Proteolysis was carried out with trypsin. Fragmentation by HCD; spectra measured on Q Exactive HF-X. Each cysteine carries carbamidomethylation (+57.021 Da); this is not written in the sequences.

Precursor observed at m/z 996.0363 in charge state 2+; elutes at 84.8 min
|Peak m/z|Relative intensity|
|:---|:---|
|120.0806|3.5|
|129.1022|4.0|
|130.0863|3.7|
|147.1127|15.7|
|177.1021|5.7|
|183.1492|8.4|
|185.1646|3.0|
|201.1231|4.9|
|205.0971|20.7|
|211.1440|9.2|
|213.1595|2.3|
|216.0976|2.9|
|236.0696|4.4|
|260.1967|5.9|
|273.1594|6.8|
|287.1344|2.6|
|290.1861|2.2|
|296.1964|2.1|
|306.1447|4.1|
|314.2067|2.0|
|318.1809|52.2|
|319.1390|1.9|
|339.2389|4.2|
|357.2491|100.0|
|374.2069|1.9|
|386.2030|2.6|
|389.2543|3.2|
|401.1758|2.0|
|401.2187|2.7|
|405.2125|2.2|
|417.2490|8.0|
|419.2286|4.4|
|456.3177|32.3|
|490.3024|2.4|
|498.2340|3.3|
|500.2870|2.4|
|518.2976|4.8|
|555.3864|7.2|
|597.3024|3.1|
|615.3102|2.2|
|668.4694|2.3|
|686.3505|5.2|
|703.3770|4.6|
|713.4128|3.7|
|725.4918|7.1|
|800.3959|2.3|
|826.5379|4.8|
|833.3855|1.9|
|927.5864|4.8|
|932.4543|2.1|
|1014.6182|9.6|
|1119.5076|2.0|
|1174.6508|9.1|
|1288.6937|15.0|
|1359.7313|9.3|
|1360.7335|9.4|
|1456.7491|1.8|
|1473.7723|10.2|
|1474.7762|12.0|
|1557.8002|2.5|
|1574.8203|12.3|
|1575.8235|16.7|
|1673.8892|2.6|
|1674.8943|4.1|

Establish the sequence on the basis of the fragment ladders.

The precursor has m/z 996.0363 and charge 2+, which gives a neutral mass of 1990.058 Da.

The y-ion series, read from the C-terminus, with a start of 19.018 (water plus a proton):
y1 147.1127: +128.0949 = K
y2 260.1967: +113.0840 = L/I
y3 357.2491: +97.0524 = P
y4 456.3177: +99.0686 = V
y5 555.3864: +99.0687 = V
y6 668.4694: +113.0830 = L/I
y7 725.4918: +57.0224 = G
y8 826.5379: +101.0461 = T
y9 927.5864: +101.0485 = T
y10 1014.6182: +87.0318 = S
y11 1174.6508: +160.0326 = C(+57.02)
y12 1288.6937: +114.0429 = N
y13 1359.7313: +71.0376 = A
y14 1473.7723: +114.0410 = N
y15 1574.8203: +101.0480 = T
y16 1673.8892: +99.0689 = V
Step from the final y ion to the whole peptide (MH+): 317.18 = a stretch that the mass alone does not identify

b series read N-terminus first; origin at a proton (1.007):
b2 205.0971: +204.0898 = possibly F + G
b3 318.1809: +113.0838 = L/I
b4 417.2490: +99.0681 = V
b5 518.2976: +101.0486 = T
b7 703.3770: +185.0794 = possibly A + N, or G + Q

The steps fix (204.0898 Da)LVTNANCSTTGLVVPLK, where a mass stands for residues that they leave open. Leu and Ile weigh the same, so both are written L.

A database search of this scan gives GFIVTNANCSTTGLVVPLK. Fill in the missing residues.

GF accounts for the 204.0898 gap (calc. 204.090).
Calculated mass 1990.056 Da; observed 1990.058 Da.

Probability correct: 99%
Labelled peaks: 120.0806 imm F, 129.1022 y1-H2O, 130.0863 y1-NH3, 147.1127 y1, 177.1021 a2, 183.1492 int(PL-CO), 185.1646 int(IV-CO), 201.1231 int(VT), 205.0971 b2, 211.1440 int(PL), 213.1595 int(IV), 216.0976 int(TN), 260.1967 y2, 287.1344 int(TNA), 290.1861 a3, 296.1964 int(VVP), 314.2067 int(IVT), 318.1809 b3, 339.2389 y3-H2O, 357.2491 y3, 386.2030 int(VTNA), 389.2543 a4, 401.1758 int(TNAN), 417.2490 b4, 456.3177 y4, 490.3024 a5, 500.2870 b5-H2O, 518.2976 b5, 555.3864 y5, 615.3102 b6-NH3, 668.4694 y6, 686.3505 b7-NH3, 703.3770 b7, 725.4918 y7, 800.3959 b8-NH3, 826.5379 y8, 927.5864 y9, 1014.6182 y10, 1174.6508 y11, 1288.6937 y12, 1359.7313 y13, 1360.7335 y13 isotope, 1456.7491 y14-NH3, 1473.7723 y14, 1474.7762 y14 isotope, 1557.8002 y15-NH3, 1574.8203 y15, 1575.8235 y15 isotope, 1673.8892 y16, 1674.8943 y16 isotope